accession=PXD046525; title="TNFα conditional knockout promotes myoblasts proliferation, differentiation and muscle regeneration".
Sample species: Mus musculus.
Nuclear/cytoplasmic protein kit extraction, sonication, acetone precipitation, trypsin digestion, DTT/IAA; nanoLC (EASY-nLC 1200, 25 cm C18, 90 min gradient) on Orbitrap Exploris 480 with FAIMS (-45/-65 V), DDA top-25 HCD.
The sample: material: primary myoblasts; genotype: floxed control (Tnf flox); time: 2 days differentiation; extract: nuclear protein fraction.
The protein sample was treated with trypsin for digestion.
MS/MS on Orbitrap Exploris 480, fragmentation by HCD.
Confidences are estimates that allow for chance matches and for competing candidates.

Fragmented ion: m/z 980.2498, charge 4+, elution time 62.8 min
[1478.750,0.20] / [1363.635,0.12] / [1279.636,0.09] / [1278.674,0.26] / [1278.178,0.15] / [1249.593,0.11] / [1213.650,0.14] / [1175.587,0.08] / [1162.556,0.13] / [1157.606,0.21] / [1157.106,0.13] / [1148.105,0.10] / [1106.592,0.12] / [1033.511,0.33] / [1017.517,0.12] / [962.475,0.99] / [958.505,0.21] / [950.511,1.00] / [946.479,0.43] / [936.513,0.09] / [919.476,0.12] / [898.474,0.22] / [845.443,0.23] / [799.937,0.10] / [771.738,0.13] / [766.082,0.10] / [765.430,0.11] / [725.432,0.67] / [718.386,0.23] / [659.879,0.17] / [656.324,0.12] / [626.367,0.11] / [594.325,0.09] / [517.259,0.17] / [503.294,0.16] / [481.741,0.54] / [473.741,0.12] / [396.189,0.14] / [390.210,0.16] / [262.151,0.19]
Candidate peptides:
1) RVEIQVPKPAEAPNC(cam)PLPSQTLENSEAPM(ox)SQLQSR - 0.90
Modified residues: carbamidomethylation on C15 and oxidation on M29 | Elemental formula: C165H273N49O57S2 | Calculated monoisotopic mass: 3916.9411 Da | Share of listed intensity explained: 83% | Backbone bonds with an ion: 18 of 34 | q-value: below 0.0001 | Organism: Mus musculus | Precursor neutral mass: 3916.970 Da | Order not fixed by the main ion series: R1-Q5, P7-A12, P13-N14, P16-L17, P18-Q20, P28-M29, S30-Q31, S34-R35
Assigned peaks: 950.511 b17++, 962.475 y8, 725.432 b6, 481.741 y8++, 1033.511 y9, 1278.674 b23++ isotope, 845.443 b15++, 718.386 y6, 898.474 y8-CH4SO, 1157.606 b21++ isotope, 1478.750 b27++, 262.151 y2, 517.259 y9++, 659.879 b12++, 390.210 y3, 503.294 y4, 1278.178 b23++, 1213.650 b22++, 1157.106 b21++, 771.738 b21+++, 1162.556 y10, 1106.592 b20++, 919.476 b25+++, 656.324 internal-PSQTLE, 1363.635 y12, 1249.593 y11, 626.367 b5, 765.430 b14++, 1148.105 b21-H2O++, 594.325 internal-PKPAEA